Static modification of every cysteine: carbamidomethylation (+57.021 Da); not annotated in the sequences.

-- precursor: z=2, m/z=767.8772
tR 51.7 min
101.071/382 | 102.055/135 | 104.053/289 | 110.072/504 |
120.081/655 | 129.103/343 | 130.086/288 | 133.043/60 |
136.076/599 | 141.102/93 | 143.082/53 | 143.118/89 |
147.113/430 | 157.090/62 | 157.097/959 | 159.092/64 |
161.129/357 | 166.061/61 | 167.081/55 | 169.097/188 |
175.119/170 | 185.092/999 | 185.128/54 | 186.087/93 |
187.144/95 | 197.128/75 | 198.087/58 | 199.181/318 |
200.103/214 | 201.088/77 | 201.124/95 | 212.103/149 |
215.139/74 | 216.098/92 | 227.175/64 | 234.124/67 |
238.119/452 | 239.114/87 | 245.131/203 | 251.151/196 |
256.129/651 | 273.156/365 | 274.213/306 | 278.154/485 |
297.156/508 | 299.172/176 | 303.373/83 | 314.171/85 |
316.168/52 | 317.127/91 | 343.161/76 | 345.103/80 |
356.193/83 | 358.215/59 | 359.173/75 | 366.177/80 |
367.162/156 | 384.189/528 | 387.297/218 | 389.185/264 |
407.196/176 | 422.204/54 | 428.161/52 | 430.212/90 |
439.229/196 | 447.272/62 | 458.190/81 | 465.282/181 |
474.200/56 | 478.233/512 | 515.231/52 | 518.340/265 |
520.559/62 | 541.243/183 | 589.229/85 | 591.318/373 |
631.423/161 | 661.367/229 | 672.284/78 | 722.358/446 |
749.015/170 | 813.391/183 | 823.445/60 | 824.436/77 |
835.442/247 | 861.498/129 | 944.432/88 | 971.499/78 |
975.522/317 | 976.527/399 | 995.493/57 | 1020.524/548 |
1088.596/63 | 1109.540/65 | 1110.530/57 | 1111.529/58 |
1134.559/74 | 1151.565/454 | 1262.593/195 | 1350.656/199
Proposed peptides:
#1 SPAQMGQLMLAEMK - 99%
PTMs: none
Monoisotopic mass: 1533.7353 Da
Backbone bonds with an ion: 11 of 13
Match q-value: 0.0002
Observed mass: 1533.740 Da
Residues the ladder does not order: S1-P2, G6-Q7
Peak identities:
- Q immonium, 101.071
- E immonium, 102.055
- M immonium, 104.053
- y1-18, 129.103
- y1-17, 130.086
- PA-28 internal, 141.102
- y1, 147.113
- a2, 157.097
- b2-18, 167.081
- PA internal, 169.097
- b2, 185.092
- LA internal, 185.128
- GQ internal, 186.087
- AQ internal, 200.103
- AE internal, 201.088
- b3-18, 238.119
- LM internal, 245.131
- b3, 256.129
- y2, 278.154
- PAQ internal, 297.156
- GQL internal, 299.172
- LAE internal, 314.171
- MLA internal, 316.168
- QMG internal, 317.127
- a4, 356.193
- LML internal, 358.215
- b4-18, 366.177
- b4-17, 367.162
- b4, 384.189
- y3-18, 389.185
- y3, 407.196
- MGQL internal, 430.212
- y4, 478.233
- b5, 515.231
- y5, 591.318
- y6, 722.358
- b8, 813.391
- y7, 835.442
- b9, 944.432
- y9, 1020.524
- b11-17, 1111.529
- y10, 1151.565
- y11-17, 1262.593
- y12, 1350.656
Probably mixed in: LHSM(ox)KEGIHAQQKEPM(ox)IGVNQELAYFYPELFR, charge 5, m/z 767.99; its peaks: y1 175.119, b2 251.151, y5 661.367, y6 824.436, y7 971.499, y8 1134.559

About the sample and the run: The sample was obtained from Macrostomum lignano. Recorded for this sample: strain: DV1; material: tail tissue; extract: deglycosylated. Digested with trypsin. Fragment spectra were generated by HCD and measured on Q Exactive.